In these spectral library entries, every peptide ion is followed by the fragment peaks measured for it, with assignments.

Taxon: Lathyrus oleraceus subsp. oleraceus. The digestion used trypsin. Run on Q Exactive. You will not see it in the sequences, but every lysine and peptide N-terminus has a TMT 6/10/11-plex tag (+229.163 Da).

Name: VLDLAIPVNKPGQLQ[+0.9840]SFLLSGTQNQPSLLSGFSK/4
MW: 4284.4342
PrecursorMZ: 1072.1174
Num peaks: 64
120.081 61 immonium F
167.082 69 int PS-H2O
185.092 73 int PS
225.098 32
226.082 74
230.113 36 int TQ
230.170 570 tag ion
243.109 64 int QN
253.248 272
255.256 298
259.268 310
280.166 85 int PSL-H2O
283.140 73 int PGQ
298.176 83 int PSL
301.244 104 a1
313.244 42
329.238 162 b1
343.253 39
354.140 31
376.275 147 y1
396.224 29 int PGQL
442.322 87 b2
463.308 242 y2
472.309 44 int NK
557.350 594 b3
610.376 111 y3
640.435 53
659.390 34
667.397 272 y4
668.430 91 int PVNK
670.433 414 b4
713.474 49 a5
741.471 999 b5
746.425 68
752.415 33
754.430 601 y5
817.498 34
826.558 59 a6
845.494 91
854.555 728 b6
867.514 280 y6
950.563 48
958.573 64
980.596 58 y7
1067.141 65 b16 2+
1067.638 159 y8
1162.671 37
1164.683 623 y9
1192.696 63
1275.720 33 y10-NH3
1279.729 36
1426.795 48
1493.979 101 a10
1521.976 505 b10
1539.883 74
1804.114 140 b13
1917.191 63 b14
2046.243 114 b15
2115.255 97 b16-H2O
2251.353 95
2262.338 92 b17-H2O
2280.350 205 b17
2393.426 188 b18
2506.514 68 b19
Confidence in the match: 0.95